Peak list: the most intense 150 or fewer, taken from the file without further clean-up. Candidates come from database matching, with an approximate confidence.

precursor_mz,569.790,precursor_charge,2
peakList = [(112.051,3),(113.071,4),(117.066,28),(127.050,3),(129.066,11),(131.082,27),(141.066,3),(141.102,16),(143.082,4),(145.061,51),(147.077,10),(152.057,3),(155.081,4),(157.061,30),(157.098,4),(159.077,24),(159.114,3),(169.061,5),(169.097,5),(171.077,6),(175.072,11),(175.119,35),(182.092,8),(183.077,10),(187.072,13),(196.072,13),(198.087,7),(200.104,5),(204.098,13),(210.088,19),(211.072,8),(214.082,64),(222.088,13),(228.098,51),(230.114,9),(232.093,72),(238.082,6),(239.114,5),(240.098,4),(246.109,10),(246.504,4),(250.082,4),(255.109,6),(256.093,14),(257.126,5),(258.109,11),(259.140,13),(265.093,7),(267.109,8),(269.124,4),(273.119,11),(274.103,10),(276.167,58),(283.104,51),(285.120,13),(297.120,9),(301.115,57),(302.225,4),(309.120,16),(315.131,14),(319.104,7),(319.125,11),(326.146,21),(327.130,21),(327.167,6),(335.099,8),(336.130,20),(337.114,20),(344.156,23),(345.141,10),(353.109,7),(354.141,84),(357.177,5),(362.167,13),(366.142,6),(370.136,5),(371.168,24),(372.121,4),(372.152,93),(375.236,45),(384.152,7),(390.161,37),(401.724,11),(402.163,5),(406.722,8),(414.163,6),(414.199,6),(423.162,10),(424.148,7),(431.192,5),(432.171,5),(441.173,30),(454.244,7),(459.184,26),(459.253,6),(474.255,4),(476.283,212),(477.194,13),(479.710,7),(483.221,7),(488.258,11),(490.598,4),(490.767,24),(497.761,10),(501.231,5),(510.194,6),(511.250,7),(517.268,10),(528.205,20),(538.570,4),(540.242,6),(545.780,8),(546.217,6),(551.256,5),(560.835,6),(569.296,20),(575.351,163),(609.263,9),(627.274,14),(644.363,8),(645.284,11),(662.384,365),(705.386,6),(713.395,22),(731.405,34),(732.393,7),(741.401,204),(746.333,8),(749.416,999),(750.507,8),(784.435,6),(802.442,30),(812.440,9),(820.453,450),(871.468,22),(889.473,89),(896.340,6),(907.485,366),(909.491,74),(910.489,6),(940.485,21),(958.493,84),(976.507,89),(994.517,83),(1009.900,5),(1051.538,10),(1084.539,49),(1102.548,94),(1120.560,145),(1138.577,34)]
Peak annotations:
m/z 117.066: a2
m/z 127.050: b2-H2O
m/z 145.061: b2
m/z 147.077: SS-CO internal
m/z 157.061: SS-H2O internal
m/z 175.072: SS internal
m/z 175.119: y1
m/z 204.098: a3
m/z 214.082: b3-H2O
m/z 228.098: SSA-H2O internal
m/z 232.093: b3
m/z 246.109: SSA internal
m/z 259.140: y2-NH3
m/z 276.167: y2
m/z 301.115: b4-H2O
m/z 319.125: b4
m/z 362.167: a5
m/z 372.152: b5-H2O
m/z 375.236: y3
m/z 390.161: b5
m/z 401.724: y8-H2O(2+)
m/z 454.244: y9(2+)
m/z 459.184: b6-H2O
m/z 459.253: y4-NH3
m/z 476.283: y4
m/z 477.194: b6
m/z 497.761: y10(2+)
m/z 517.268: y11-H2O(2+)
m/z 546.217: b7-H2O
m/z 575.351: y5
m/z 645.284: b8-H2O
m/z 662.384: y6
m/z 731.405: y7-H2O
m/z 732.393: y7-NH3
m/z 746.333: b9-H2O
m/z 749.416: y7
m/z 802.442: y8-H2O
m/z 820.453: y8
m/z 889.473: y9-H2O
m/z 907.485: y9
m/z 976.507: y10-H2O
m/z 994.517: y10
m/z 1051.538: y11
m/z 1138.577: prec
Peptide: SGSSASSVTVTR [0.99]
Molecular formula: C44H79N15O20 | Calculated monoisotopic mass: 1137.5626 Da | Share of listed intensity explained: 68% | Backbone bonds with an ion: 11 of 11 | Protein: Prelamin-A/C (LMNA, P02545) | Position in protein: 613-624 | Measured neutral mass: 1137.565 Da | Order not fixed by the main ion series: none
Likely also present: SAAPAPGVGQQR [z=2] - b2 159.077, b3 230.114, b4 327.167, y4 488.258, y7 741.401, y8 812.440, y9 909.491

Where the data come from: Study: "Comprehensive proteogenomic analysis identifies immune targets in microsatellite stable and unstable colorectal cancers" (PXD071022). Sampled organism(s): Homo sapiens. Sample conditions: material: primary tumor tissue (colon); clinical group: colorectal adenocarcinoma; extract: HLA class I peptides (W6/32 immunoprecipitation). Peptides analyzed as is, no protease digest. The data come from Orbitrap Ascend.